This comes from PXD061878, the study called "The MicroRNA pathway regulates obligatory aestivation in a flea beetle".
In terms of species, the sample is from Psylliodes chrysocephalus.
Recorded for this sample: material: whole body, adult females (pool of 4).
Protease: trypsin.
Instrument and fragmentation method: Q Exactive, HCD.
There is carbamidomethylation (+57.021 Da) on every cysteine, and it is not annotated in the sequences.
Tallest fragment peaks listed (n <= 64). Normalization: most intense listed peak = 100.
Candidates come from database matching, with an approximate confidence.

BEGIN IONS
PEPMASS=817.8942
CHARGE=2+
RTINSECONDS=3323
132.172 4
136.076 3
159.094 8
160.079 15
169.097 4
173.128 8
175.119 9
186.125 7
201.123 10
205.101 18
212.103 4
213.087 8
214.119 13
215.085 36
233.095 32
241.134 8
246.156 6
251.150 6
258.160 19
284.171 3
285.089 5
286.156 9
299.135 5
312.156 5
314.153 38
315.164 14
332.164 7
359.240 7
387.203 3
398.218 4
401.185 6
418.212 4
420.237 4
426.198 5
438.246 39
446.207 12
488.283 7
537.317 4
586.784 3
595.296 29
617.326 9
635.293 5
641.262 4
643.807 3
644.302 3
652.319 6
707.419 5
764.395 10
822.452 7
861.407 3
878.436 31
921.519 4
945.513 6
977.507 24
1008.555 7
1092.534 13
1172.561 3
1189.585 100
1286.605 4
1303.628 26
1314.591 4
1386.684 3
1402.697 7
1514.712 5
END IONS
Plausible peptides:
#1 MTVNPDVNFEELAR	high, 99%
Mods: none
Elemental formula: C70H111N19O24S
Monoisotopic mass: 1633.7770 Da
Error: -1.9 ppm
Share of listed intensity explained: 73%
Bonds covered: 12 of 13
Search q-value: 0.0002
Residues whose order the peaks leave open: M1-T2
Labelled peaks: 173.128 -> internal TV-CO, 175.119 -> y1+, 186.125 -> internal VN-CO, 201.123 -> internal TV, 205.101 -> a2+, 212.103 -> internal NP, 213.087 -> internal PD, 214.119 -> internal VN, 215.085 -> b2-H2O+, 233.095 -> b2+, 246.156 -> y2+, 312.156 -> internal PDV, 314.153 -> b3-H2O+, 315.164 -> internal TVN, 332.164 -> b3+, 359.240 -> y3+, 418.212 -> a4+, 426.198 -> internal VNPD, 446.207 -> b4+, 488.283 -> y4+, 586.784 -> y10-NH3++, 595.296 -> y10++, 617.326 -> y5+, 641.262 -> b6-NH3+, 643.807 -> y11-NH3++, 652.319 -> y11++, 764.395 -> y6+, 861.407 -> y7-NH3+, 878.436 -> y7+, 977.507 -> y8+, 1092.534 -> y9+, 1172.561 -> y10-NH3+, 1189.585 -> y10+, 1286.605 -> y11-NH3+, 1303.628 -> y11+, 1402.697 -> y12+